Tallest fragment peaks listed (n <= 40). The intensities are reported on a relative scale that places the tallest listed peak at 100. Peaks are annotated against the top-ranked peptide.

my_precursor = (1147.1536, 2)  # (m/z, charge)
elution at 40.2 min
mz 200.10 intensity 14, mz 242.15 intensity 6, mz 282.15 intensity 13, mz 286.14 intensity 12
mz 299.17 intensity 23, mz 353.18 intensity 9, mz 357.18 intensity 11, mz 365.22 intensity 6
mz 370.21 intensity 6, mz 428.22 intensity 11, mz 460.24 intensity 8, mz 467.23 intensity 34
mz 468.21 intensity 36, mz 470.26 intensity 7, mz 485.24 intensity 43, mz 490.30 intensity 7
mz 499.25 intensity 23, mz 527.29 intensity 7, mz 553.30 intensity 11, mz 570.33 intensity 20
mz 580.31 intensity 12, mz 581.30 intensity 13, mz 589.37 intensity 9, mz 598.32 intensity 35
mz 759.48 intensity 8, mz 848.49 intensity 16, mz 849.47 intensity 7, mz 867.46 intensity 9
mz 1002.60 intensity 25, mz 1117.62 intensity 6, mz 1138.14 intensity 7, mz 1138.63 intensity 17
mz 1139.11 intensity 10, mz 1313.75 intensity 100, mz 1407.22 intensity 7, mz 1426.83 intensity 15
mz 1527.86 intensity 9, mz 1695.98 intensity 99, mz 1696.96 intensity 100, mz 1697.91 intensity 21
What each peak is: 490.30 y4; 589.37 y5 +V; 759.48 y7 +GI; 1002.60 y10 +SGV; 1117.62 y11 +D; 1313.75 y13 +PV; 1426.83 y14 +L; 1695.98 y17 +PAT; 848.49 y17^2+; 200.10 b2 +QA; 299.17 b3 +V; 370.21 b4 +A; 485.24 b5 +D; 598.32 b6 +I; 867.46 b9 +PAT; 282.15 b3-17; 353.18 b4-17; 467.23 b5-18; 468.21 b5-17; 580.31 b6-18; 581.30 b6-17; 570.33 a6; 1138.14 prec-18^2+; 1138.63 prec-17^2+; 242.15 internal AVA; 286.14 internal VAD; 357.18 internal AVAD
Possible peptides:
1. QAVADIPATLPVDSGVGIVLTTR - 99%
Calculated monoisotopic mass: 2292.2689 Da
Explained intensity: 73%
Cleavages seen: 12 of 22
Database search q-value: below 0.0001
Observed mass: 2292.293 Da

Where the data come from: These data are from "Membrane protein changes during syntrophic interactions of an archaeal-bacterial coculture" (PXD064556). Species listed for the study: Nitratidesulfovibrio vulgaris str. Hildenborough and Methanococcus maripaludis S2. The sample: material: whole cells; medium: CCMA medium, anaerobic, 37 °C; time: stationary phase. Digestion protease: trypsin. The instrument in this experiment was Orbitrap Exploris 480; ions were fragmented by HCD.